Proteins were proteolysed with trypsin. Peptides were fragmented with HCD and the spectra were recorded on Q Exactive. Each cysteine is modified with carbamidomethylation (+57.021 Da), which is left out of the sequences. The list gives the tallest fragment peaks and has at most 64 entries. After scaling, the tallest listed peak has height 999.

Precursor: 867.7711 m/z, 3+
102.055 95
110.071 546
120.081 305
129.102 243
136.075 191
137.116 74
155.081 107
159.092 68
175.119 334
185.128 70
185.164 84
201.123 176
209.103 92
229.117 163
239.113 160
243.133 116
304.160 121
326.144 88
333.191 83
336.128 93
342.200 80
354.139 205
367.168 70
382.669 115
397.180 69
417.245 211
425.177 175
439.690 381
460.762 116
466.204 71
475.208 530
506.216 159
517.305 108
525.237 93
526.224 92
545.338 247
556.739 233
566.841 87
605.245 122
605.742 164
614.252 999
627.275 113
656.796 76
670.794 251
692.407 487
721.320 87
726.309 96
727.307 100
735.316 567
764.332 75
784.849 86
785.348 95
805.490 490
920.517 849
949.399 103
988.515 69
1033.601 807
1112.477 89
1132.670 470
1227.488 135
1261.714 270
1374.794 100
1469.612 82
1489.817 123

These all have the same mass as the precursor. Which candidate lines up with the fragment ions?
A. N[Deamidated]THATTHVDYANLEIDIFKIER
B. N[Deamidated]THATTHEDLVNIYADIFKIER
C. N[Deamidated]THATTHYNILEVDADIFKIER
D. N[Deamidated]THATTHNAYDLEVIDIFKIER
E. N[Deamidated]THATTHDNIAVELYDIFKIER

It's D: N[Deamidated]THATTHNAYDLEVIDIFKIER.

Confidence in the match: 95%
Assignments:
  102.055 immonium E
  110.071 immonium H
  120.081 immonium F
  136.075 immonium Y
  175.119 y1
  201.123 int DL-CO
  209.103 int HA
  229.117 int DL
  239.113 int TH
  243.133 int LE
  304.160 y2
  326.144 a3
  336.128 b3-H2O
  342.200 int LEV
  354.139 b3
  382.669 b7++
  397.180 a4
  417.245 y3
  425.177 b4
  439.690 b8++
  460.762 y7++
  466.204 b9-H2O++
  475.208 b9++
  517.305 y8++
  526.224 b5
  545.338 y4
  556.739 b10++
  566.841 y9++
  605.245 b11-H2O++
  605.742 b11-NH3++
  614.252 b11++
  627.275 b6
  670.794 b12++
  692.407 y5
  726.309 b13-H2O++
  735.316 b13++
  764.332 b7
  784.849 b14++
  785.348 b14++ iso1
  805.490 y6
  920.517 y7
  1033.601 y8
  1112.477 b10
  1132.670 y9
  1227.488 b11
  1261.714 y10
  1374.794 y11
  1469.612 b13
  1489.817 y12